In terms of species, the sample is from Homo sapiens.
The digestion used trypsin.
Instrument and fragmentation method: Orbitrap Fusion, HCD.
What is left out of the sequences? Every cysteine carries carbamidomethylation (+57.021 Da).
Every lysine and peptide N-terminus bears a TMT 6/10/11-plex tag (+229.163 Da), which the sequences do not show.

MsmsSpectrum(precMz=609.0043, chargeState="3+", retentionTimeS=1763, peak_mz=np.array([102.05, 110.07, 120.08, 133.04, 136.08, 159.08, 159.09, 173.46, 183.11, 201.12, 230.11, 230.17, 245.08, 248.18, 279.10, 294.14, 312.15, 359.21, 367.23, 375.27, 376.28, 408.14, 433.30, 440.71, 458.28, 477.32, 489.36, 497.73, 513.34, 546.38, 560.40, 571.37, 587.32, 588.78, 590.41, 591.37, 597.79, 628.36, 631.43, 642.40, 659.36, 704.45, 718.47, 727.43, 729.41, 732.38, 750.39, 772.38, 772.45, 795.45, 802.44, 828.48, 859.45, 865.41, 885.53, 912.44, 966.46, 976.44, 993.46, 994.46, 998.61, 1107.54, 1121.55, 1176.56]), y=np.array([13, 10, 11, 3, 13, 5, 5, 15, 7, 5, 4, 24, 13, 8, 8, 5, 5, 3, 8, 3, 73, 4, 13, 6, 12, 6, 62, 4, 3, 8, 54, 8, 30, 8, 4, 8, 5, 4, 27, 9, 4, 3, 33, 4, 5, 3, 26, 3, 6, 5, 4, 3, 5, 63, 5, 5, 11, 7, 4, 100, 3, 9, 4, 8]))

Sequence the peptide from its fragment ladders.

The precursor has m/z 609.0043 and charge 3+, which gives a neutral mass of 1823.991 Da.

Series: y; read from: C-terminus; start: water plus a proton (19.018):
y1 376.28: +357.26 = K(+229.16)
y2 489.36: +113.08 = L/I
y3 560.40: +71.04 = A
y4 631.43: +71.03 = A
y5 718.47: +87.04 = S
Between the last y ion and the whole peptide (MH+): 1106.53 = an open gap

Reading from the N-terminal end, the b series starts at a proton (1.007):
b1 359.21: +358.20 = E with the terminal +229.16
b2 458.28: +99.07 = V
b3 587.32: +129.04 = E
b4 750.39: +163.07 = Y
b5 865.41: +115.02 = D
b6 994.46: +129.05 = E
b7 1107.54: +113.08 = L/I

Matched to EVEYDELSAALK, 1823.992 Da calc. Caveat: nothing in these steps tells L from I.

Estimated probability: 99%
Explained peaks:
y1	376.28
y2	489.36
y3	560.40
y4	631.43
y5	718.47
b1	359.21
b2	458.28
b3	587.32
b4	750.39
b5	865.41
b6	994.46
b7	1107.54
b4-H2O	732.38
b6-H2O	976.44
b8-H2O	1176.56
a6	966.46
SA internal	159.08
LS-H2O internal	183.11
LS internal	201.12
SAA internal	230.11
DE internal	245.08
YD internal	279.10
EYD internal	408.14
E immonium	102.05
Y immonium	136.08
intact tag	230.17